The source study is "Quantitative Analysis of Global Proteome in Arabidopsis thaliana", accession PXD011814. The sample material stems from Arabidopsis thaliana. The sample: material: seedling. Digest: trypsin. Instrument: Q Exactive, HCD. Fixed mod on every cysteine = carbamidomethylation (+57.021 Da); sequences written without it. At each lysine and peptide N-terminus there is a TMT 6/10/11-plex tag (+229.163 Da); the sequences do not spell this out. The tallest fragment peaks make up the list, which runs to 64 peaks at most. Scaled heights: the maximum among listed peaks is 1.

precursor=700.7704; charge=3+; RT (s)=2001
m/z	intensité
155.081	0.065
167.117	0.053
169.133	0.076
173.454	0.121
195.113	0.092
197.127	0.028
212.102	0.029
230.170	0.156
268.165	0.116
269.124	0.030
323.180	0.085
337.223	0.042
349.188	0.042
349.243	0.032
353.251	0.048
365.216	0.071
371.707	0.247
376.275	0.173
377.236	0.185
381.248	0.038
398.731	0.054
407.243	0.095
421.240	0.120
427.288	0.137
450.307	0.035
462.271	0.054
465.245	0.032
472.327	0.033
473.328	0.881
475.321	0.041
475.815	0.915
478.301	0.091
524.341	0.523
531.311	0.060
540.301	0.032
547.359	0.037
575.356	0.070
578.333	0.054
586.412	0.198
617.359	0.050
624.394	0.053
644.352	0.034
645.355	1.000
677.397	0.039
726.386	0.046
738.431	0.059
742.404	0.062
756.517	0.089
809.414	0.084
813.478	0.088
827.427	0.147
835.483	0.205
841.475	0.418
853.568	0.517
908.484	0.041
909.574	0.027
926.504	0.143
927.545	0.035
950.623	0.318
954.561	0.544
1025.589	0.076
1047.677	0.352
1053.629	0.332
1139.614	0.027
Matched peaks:
376.275 → y(1) +K
473.328 → y(2) +P
586.412 → y(3) +L
756.517 → y(5) +GI
853.568 → y(6) +P
427.288 → y(6)^2+
950.623 → y(7) +P
475.815 → y(7)^2+
1047.677 → y(8) +P
524.341 → y(8)^2+
575.356 → y(15)^3+
377.236 → b(1) +F
531.311 → b(3) +PG
645.355 → b(4) +N
742.404 → b(5) +P
841.475 → b(6) +V
954.561 → b(7) +L
1053.629 → b(8) +V
349.243 → a(1)
617.359 → a(4)
813.478 → a(6)
155.081 → internal PG
167.117 → internal PP-CO
169.133 → internal PV-CO
195.113 → internal PP
197.127 → internal PV
212.102 → internal NP
268.165 → internal PGI
269.124 → internal PGN
349.188 → internal PPPG
365.216 → internal PPGI
381.248 → internal PGIL
462.271 → internal PPPGI
465.245 → internal PGNPV
478.301 → internal PPGIL
578.333 → internal PGNPVL
230.170 → tag ion
Candidate peptides:
  FPGNPVLVPPPGILPK (confident, 99%)
Error: -0.9 ppm | Matched intensity: 80% | Stretches of unproven order: P2-G3, G12-I13
Likely also present: YFWTVVNQPNFTK [z=3] - b(2) 540.301, y(3) 624.394, y(4) 738.431, b(4) 827.427, y(5) 835.483, b(7) 1139.614